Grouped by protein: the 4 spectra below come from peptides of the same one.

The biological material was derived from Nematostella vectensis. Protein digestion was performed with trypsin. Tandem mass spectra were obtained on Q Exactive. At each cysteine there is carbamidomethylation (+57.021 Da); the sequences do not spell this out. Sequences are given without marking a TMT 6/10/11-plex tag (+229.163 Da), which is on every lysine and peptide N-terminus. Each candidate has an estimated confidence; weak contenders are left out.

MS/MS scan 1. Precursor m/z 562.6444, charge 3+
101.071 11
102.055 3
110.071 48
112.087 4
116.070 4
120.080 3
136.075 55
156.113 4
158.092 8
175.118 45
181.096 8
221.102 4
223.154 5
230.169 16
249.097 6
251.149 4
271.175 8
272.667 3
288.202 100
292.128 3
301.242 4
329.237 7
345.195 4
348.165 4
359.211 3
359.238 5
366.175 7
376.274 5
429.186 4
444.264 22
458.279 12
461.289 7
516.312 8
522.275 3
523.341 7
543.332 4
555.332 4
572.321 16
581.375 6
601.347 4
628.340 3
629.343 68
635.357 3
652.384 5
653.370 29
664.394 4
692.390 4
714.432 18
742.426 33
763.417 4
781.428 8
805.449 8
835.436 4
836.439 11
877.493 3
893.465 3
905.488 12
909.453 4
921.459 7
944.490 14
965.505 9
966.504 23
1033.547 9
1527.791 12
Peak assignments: 175.118 -> y1+ +R; 288.202 -> y2+ +I; 516.312 -> y4+ +ID; 653.370 -> y5+ +H; 781.428 -> y6+ +Q; 944.490 -> y7+ +Y; 329.237 -> b1+ +V; 444.264 -> b2+ +D; 572.321 -> b3+ +Q; 629.343 -> b4+ +G; 742.426 -> b5+ +I; 905.488 -> b6+ +Y; 1033.547 -> b7+ +Q; 158.092 -> y1-NH3+; 271.175 -> y2-NH3+; 635.357 -> y5-H2O+; 763.417 -> y6-H2O+; 301.242 -> a1+; 601.347 -> a4+; 714.432 -> a5+; 877.493 -> a6+; 223.154 -> internal-HI-CO; 251.149 -> internal-HI; 292.128 -> internal-YQ; 366.175 -> internal-HID; 429.186 -> internal-YQH; 101.071 -> imm(Q); 110.071 -> imm(H); 112.087 -> imm(R-NH3); 136.075 -> imm(Y); 230.169 -> whole tag
ID: VDQGIYQHIDIR (99%)

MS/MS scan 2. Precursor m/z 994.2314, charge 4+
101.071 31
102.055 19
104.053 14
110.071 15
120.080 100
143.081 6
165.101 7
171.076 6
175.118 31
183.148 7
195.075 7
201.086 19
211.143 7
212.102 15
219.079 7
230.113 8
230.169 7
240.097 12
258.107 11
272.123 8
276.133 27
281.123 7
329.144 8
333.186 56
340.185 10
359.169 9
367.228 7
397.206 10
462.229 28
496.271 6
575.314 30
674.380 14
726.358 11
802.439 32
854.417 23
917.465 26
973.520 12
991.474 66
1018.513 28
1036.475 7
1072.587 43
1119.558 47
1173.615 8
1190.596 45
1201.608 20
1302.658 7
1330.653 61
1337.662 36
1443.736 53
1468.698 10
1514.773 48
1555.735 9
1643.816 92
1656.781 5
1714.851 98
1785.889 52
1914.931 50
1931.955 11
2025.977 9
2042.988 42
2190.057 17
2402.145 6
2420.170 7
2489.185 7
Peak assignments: 175.118 -> y1+ +R; 333.186 -> y3+ +GT; 462.229 -> y4+ +E; 575.314 -> y5+ +L; 674.380 -> y6+ +V; 802.439 -> y7+ +Q; 917.465 -> y8+ +D; 1018.513 -> y9+ +T; 1119.558 -> y10+ +T; 1190.596 -> y11+ +A; 1337.662 -> y12+ +F; 1468.698 -> y13+ +M; 1555.735 -> y14+ +S; 1656.781 -> y15+ +T; 367.228 -> b1+ +H; 496.271 -> b2+ +E; 726.358 -> b4+ +TE; 854.417 -> b5+ +Q; 991.474 -> b6+ +H; 1201.608 -> b8+ +PL; 1330.653 -> b9+ +E; 1443.736 -> b10+ +L; 1514.773 -> b11+ +A; 1643.816 -> b12+ +E; 1714.851 -> b13+ +A; 1785.889 -> b14+ +A; 1914.931 -> b15+ +E; 2042.988 -> b16+ +Q; 2190.057 -> b17+ +F; 2025.977 -> b16-NH3+; 2402.145 -> b19-NH3+; 2489.185 -> b20-NH3+; 1173.615 -> a8+; 1302.658 -> a9+; 143.081 -> internal-AA; 183.148 -> internal-PL-CO; 201.086 -> internal-AE; 211.143 -> internal-PL; 212.102 -> internal-QT-H2O; 219.079 -> internal-SM; 230.113 -> internal-QT; 240.097 -> internal-EQ-H2O; 258.107 -> internal-EQ; 272.123 -> internal-AEA; 276.133 -> internal-QF; 329.144 -> internal-AEQ; 340.185 -> internal-PLE; 101.071 -> imm(Q); 102.055 -> imm(E); 104.053 -> imm(M); 110.071 -> imm(H); 120.080 -> imm(F); 230.169 -> whole tag
ID: HETEQHPLELAEAAEQFQTSMFATTDQVLEGTR (99%)

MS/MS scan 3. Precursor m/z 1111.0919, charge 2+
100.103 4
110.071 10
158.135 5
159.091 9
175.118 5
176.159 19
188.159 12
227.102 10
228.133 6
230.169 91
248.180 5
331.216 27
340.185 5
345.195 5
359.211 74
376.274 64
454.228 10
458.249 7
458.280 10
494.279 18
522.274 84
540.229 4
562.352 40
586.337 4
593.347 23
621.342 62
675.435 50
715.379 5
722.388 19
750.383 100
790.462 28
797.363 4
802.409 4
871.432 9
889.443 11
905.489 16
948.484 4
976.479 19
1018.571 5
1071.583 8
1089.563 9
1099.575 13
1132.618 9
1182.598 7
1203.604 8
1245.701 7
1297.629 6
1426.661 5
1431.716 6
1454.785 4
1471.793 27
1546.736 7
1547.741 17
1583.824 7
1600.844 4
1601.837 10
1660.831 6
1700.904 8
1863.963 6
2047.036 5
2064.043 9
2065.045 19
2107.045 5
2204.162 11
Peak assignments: 376.274 -> y1+ +K; 562.352 -> y2+ +W; 675.435 -> y3+ +L; 790.462 -> y4+ +D; 905.489 -> y5+ +D; 1018.571 -> y6+ +I; 1132.618 -> y7+ +N; 1245.701 -> y8+ +L; 1471.793 -> y10+ +PE; 1600.844 -> y11+ +E; 359.211 -> b1+ +E; 522.274 -> b2+ +Y; 621.342 -> b3+ +V; 750.383 -> b4+ +E; 976.479 -> b6+ +PE; 1089.563 -> b7+ +L; 1203.604 -> b8+ +N; 1431.716 -> b10+ +ID; 1546.736 -> b11+ +D; 331.216 -> a1+; 494.279 -> a2+; 593.347 -> a3+; 722.388 -> a4+; 948.484 -> a6+; 227.102 -> internal-EP; 228.133 -> internal-LN; 340.185 -> internal-PEL; 454.228 -> internal-PELN; 159.091 -> imm(W); 230.169 -> whole tag
ID: EYVEPELNIDDLWK (99%)

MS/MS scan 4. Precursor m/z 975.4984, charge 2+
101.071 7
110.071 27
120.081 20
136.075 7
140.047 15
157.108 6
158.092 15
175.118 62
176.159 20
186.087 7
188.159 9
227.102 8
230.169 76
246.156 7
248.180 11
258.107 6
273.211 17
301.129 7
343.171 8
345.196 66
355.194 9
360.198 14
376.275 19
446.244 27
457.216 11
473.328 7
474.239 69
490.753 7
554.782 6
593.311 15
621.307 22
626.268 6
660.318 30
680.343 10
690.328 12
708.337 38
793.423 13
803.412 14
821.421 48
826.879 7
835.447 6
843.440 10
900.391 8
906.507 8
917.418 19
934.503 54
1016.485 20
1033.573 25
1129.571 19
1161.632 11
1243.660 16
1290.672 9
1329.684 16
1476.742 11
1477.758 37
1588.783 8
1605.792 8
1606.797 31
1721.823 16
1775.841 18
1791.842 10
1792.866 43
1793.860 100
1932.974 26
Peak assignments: 175.118 -> y1+ +R; 360.198 -> y3+ +GQ; 660.318 -> y5+ +WN; 917.418 -> y7+ +QE; 1016.485 -> y8+ +V; 1129.571 -> y9+ +L; 1329.684 -> y11+ +SL; 1605.792 -> y13+ +EF; 345.196 -> b1+ +D; 474.239 -> b2+ +E; 621.307 -> b3+ +F; 708.337 -> b4+ +S; 821.421 -> b5+ +L; 934.503 -> b6+ +L; 1033.573 -> b7+ +V; 1161.632 -> b8+ +Q; 1290.672 -> b9+ +E; 1476.742 -> b10+ +W; 157.108 -> y1-H2O+; 158.092 -> y1-NH3+; 343.171 -> y3-NH3+; 457.216 -> y4-NH3+; 900.391 -> y7-NH3+; 690.328 -> b4-H2O+; 446.244 -> a2+; 593.311 -> a3+; 680.343 -> a4+; 793.423 -> a5+; 906.507 -> a6+; 186.087 -> internal-GQ; 258.107 -> internal-QE; 301.129 -> internal-WN; 101.071 -> imm(Q); 120.081 -> imm(F); 230.169 -> whole tag
ID: DEFSLLVQEWNGQR (99%)

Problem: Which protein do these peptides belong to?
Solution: Suppressor of Ty 6 homolog (NEMVEDRAFT_v1g192816, A7SRR7).

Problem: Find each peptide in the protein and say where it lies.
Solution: EYVEPELNIDDLWK (229-242), HETEQHPLELAEAAEQFQTSMFATTDQVLEGTR (405-437), DEFSLLVQEWNGQR (545-558), VDQGIYQHIDIR (1221-1232).

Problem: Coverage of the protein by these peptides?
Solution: 5%, that is 73 of 1493 residues.